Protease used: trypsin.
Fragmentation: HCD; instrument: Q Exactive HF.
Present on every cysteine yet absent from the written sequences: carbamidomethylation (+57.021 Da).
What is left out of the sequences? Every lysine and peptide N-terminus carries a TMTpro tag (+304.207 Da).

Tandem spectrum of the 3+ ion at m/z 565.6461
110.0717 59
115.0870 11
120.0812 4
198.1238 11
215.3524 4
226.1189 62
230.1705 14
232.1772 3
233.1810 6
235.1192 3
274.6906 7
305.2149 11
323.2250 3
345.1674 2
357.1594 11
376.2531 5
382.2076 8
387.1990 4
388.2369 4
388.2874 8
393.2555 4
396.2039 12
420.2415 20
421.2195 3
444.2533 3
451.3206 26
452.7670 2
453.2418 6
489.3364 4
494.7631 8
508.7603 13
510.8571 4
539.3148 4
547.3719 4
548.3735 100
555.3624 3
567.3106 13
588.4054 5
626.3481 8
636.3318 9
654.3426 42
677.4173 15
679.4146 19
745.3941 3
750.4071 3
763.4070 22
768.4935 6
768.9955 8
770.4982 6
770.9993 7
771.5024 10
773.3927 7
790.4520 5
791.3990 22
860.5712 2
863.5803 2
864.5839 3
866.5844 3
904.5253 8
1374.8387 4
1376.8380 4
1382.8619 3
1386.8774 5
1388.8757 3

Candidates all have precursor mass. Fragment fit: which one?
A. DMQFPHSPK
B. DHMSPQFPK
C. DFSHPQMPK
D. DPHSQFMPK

Option C, DFSHPQMPK.

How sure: very high
Peaks accounted for: 451.3206 [y1] | 548.3735 [y2] | 274.6906 [y2²⁺] | 679.4146 [y3] | 904.5253 [y5] | 452.7670 [y5²⁺] | 420.2415 [b1] | 567.3106 [b2] | 654.3426 [b3] | 791.3990 [b4] | 396.2039 [b4²⁺] | 508.7603 [b6²⁺] | 790.4520 [y4-NH3] | 444.2533 [y5-NH3²⁺] | 636.3318 [b3-H2O] | 773.3927 [b4-H2O] | 387.1990 [b4-H2O²⁺] | 539.3148 [a2] | 626.3481 [a3] | 763.4070 [a4] | 198.1238 [internal PQ-CO] | 226.1189 [internal PQ] | 235.1192 [internal HP] | 357.1594 [internal PQM] | 110.0717 [Imm-H] | 120.0812 [Imm-F] | 305.2149 [intact tag]